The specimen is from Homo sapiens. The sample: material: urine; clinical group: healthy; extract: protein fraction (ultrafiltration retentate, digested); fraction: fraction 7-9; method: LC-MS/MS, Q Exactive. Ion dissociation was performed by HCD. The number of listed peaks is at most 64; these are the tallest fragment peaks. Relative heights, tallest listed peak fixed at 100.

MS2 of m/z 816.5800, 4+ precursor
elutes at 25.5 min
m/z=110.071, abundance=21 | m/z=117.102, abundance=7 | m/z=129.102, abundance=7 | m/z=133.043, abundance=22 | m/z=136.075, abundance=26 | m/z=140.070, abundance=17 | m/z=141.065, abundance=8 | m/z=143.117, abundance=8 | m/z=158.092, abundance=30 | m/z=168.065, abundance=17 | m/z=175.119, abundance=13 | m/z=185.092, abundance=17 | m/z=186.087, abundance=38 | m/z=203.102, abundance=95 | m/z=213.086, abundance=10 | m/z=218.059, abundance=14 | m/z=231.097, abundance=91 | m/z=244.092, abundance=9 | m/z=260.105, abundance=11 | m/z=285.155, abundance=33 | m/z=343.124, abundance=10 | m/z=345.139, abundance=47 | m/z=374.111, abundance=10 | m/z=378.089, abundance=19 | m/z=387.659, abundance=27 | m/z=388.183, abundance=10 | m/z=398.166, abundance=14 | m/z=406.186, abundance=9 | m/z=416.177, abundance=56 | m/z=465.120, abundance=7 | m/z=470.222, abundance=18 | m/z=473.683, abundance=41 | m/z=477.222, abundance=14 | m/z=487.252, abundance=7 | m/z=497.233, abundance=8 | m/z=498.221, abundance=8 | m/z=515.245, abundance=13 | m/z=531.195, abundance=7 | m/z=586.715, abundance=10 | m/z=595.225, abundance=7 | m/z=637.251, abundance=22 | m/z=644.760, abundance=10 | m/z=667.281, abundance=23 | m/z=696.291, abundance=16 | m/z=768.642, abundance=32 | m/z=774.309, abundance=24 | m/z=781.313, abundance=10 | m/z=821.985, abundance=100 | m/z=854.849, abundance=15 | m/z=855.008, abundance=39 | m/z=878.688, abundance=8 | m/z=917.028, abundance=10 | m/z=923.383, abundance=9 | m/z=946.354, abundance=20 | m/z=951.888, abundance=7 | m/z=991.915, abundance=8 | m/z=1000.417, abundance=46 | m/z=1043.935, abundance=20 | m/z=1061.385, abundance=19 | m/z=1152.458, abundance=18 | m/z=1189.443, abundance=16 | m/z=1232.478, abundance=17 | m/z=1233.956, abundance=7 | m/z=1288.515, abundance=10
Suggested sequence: (ac)-SRTENAVC(cam)GC(cam)SPGHFC(cam)IVQDGDHC(cam)AAC(cam)R
Confidence: 0.90
Modifications: acetylation on the N-terminus, carbamidomethylation on C8, carbamidomethylation on C10, carbamidomethylation on C16, carbamidomethylation on C24 and carbamidomethylation on C27
Formula: C128H199N45O46S5
Precursor mass error: -9.5 ppm
Intensity explained: 84%
Cleavages seen: 19 of 27
Protein: Tumor necrosis factor receptor superfamily member 14 (TNFRSF14, Q92956)
Organism: Homo sapiens
Measured neutral mass: 3262.291 Da
Order not fixed by the main ion series: S1-N5, G9-C10, C16-I17, G21-D22, A26-C27
Annotation:
immonium H	110.071
immonium C(cam)	133.043
y(1)-NH3	158.092
y(1)	175.119
internal SP	185.092
internal NA	186.087
internal TE-CO	203.102
internal TE-H2O	213.086
internal C(cam)G	218.059
internal TE	231.097
internal EN	244.092
internal VC(cam)	260.105
internal NAV	285.155
internal TEN	345.139
internal C(cam)GC(cam)	378.089
y(6)^2	387.659
y(3)	406.186
internal TENA	416.177
internal C(cam)GC(cam)S	465.120
y(8)^2	473.683
y(4)	477.222
y(9)^2	531.195
y(10)-NH3^2	586.715
y(10)^2	595.225
y(5)	637.251
y(11)^2	644.760
y(17)^3	667.281
y(18)^3	696.291
y(20)^3	768.642
y(6)	774.309
y(13)^2	781.313
y(21)^3	821.985
y(14)^2	854.849
y(22)^3	855.008
y(23)^3	878.688
y(15)^2	923.383
y(8)	946.354
y(16)^2	951.888
y(17)^2	1000.417
y(18)^2	1043.935
y(9)	1061.385
y(20)^2	1152.458
y(10)	1189.443
y(21)^2	1232.478
y(11)	1288.515